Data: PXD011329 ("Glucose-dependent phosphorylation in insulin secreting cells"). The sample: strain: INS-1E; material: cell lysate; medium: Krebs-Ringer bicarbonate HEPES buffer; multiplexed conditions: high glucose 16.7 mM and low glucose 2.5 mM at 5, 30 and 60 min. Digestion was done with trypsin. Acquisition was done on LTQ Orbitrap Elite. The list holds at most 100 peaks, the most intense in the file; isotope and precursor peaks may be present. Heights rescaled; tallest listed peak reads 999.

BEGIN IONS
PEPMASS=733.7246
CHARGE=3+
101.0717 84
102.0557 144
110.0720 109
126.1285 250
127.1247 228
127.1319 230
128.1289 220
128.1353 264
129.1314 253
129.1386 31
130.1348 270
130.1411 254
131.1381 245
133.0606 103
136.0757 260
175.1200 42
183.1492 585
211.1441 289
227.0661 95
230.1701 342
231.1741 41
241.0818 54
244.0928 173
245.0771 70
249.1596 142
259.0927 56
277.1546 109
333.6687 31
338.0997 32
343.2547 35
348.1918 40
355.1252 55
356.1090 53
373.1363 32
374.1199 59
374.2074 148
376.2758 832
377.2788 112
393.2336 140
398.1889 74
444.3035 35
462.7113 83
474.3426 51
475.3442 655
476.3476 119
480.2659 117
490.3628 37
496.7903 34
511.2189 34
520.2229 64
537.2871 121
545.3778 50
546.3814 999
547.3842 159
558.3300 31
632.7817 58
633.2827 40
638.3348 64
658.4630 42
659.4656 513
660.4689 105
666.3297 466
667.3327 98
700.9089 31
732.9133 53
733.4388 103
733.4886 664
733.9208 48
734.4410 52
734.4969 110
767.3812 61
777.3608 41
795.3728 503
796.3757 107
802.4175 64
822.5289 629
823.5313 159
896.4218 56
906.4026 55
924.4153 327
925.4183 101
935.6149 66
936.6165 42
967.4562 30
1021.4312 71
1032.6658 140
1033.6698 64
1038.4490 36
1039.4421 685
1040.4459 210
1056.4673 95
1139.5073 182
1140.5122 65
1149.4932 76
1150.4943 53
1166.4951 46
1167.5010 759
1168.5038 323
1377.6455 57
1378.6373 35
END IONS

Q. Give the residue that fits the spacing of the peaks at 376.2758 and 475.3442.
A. Gap: 99.0684 | Match: valine (V) | Residue mass: 99.0684

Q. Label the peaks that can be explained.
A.
y1 +K[+229.1629]: 376.2758
y2 +V: 475.3442
y3 +A: 546.3814
y4 +L: 659.4656
y5 +Y: 822.5289
y6 +I: 935.6149
y7 +P: 1032.6658
b1 +[+229.1629]-Y: 393.2336
b2 +S: 480.2659
b3 +G: 537.2871
b4 +E: 666.3297
b5 +E: 795.3728
b6 +E: 924.4153
b7 +D: 1039.4421
b8 +Q: 1167.5010
b10 +PI: 1377.6455
b5-H2O: 777.3608
b6-H2O: 906.4026
b7-H2O: 1021.4312
b8-H2O: 1149.4932
a4: 638.3348
a5: 767.3812
a6: 896.4218
a8: 1139.5073
int(PI-CO): 183.1492
int(PI): 211.1441
int(ED-H2O): 227.0661
int(EE-H2O): 241.0818
int(DQ): 244.0928
int(ED): 245.0771
int(IY-CO): 249.1596
int(EE): 259.0927
int(IY): 277.1546
int(YLA): 348.1918
int(EDQ-H2O): 355.1252
int(EED-H2O): 356.1090
int(EDQ): 373.1363
int(EED): 374.1199
int(PIY): 374.2074
int(PIYLA): 558.3300
imm. Q: 101.0717
imm. E: 102.0557
imm. Y: 136.0757
tag ion: 230.1701
reporter ion: 126.1285
reporter ion: 127.1247
reporter ion: 127.1319
reporter ion: 128.1289
reporter ion: 128.1353
reporter ion: 129.1314
reporter ion: 129.1386
reporter ion: 130.1348
reporter ion: 130.1411
reporter ion: 131.1381
tag ion iso1: 231.1741
y1 iso1: 377.2788
y2 iso1: 476.3476
y3 iso1: 547.3842
y4 iso1: 660.4689
b4 iso1: 667.3327
b5 iso1: 796.3757
y5 iso1: 823.5313
b6 iso1: 925.4183
y6 iso1: 936.6165
y7 iso1: 1033.6698
b7 iso1: 1040.4459
a8 iso1: 1140.5122
b8-H2O iso1: 1150.4943
b8 iso1: 1168.5038
b10 iso1: 1378.6373

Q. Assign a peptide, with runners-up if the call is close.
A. [+229.1629]-YSGEEEDQPIYLAVK[+229.1629] (very high, 99%)